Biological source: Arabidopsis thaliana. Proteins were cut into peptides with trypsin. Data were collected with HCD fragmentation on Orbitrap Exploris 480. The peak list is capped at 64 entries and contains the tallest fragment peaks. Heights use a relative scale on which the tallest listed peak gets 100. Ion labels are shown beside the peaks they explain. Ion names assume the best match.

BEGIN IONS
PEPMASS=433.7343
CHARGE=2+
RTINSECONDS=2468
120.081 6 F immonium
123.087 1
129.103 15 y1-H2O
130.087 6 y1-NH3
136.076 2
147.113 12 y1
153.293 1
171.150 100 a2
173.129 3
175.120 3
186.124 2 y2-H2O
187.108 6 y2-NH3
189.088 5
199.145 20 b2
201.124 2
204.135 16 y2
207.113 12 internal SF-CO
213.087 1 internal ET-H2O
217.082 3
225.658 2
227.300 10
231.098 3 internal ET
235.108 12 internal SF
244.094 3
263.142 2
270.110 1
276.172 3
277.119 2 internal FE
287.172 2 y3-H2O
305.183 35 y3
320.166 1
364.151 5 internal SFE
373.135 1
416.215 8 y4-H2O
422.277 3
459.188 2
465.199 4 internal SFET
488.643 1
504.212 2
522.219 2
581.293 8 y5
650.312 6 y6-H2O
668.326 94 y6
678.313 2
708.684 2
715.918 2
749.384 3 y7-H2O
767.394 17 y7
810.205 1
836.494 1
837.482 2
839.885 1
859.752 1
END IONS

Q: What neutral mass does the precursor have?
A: The neutral mass is 865.454 Da, from (m/z − 1.00728) × 2.

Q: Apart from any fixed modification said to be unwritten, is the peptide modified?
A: No, there is none to report.

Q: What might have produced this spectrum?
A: VVSFETGK (confident)

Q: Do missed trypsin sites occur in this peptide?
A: Missed sites: 0.

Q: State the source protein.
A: Polyribonucleotide nucleotidyltransferase 2, mitochondrial (PNP2, Q9S7G6), residues 63 to 70; it is shared, with other genes numbering 1.

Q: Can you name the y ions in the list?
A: y1, y2, y3, y5, y6 and y7.